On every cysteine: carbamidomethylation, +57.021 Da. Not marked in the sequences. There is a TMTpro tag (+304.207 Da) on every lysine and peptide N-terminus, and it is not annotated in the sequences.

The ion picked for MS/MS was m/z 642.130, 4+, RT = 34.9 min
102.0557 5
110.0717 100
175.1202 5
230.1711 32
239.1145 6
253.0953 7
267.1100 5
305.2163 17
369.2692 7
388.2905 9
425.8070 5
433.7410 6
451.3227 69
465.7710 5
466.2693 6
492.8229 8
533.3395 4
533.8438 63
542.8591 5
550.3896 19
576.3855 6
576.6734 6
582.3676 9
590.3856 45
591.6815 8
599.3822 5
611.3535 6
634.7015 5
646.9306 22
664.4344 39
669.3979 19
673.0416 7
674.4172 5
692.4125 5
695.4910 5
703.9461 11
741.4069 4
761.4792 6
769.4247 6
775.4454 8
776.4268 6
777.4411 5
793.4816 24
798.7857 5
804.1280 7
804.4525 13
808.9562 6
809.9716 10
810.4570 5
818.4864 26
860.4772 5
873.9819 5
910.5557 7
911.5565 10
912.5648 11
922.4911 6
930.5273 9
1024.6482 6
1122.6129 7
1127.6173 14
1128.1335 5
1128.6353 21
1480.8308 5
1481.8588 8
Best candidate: KLTDIINNDHENVK [very strong]
Modifications: only the fixed ones
Elemental formula: C94[13C]21H192N24[15N]6O34
Calculated monoisotopic mass: 2564.4744 Da
Explained intensity: 62%
Cleavages seen: 11 of 13
Species: Mus musculus
Observed mass: 2564.491 Da
Peak identities:
y1+ 451.3227
y2+ 550.3896
y3+ 664.4344
y4+ 793.4816
y5+ 930.5273
y5++ 465.7710
b1++ 369.2692
b2++ 425.8070
b4++ 533.8438
b5++ 590.3856
b6++ 646.9306
b7++ 703.9461
b9++ 818.4864
b10+++ 591.6815
b11+++ 634.7015
y10-H2O++ 741.4069
b9-NH3++ 809.9716
int HE-CO 239.1145
int DH 253.0953
int HE 267.1100
Imm-E 102.0557
Imm-H 110.0717
cleaved tag 305.2163
y5++ M+1 466.2693

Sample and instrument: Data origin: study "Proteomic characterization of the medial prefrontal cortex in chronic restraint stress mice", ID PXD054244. The sample material stems from Mus musculus. Recorded for this sample: material: medial prefrontal cortex. Protease for the digest: trypsin. Run on Orbitrap Fusion Lumos.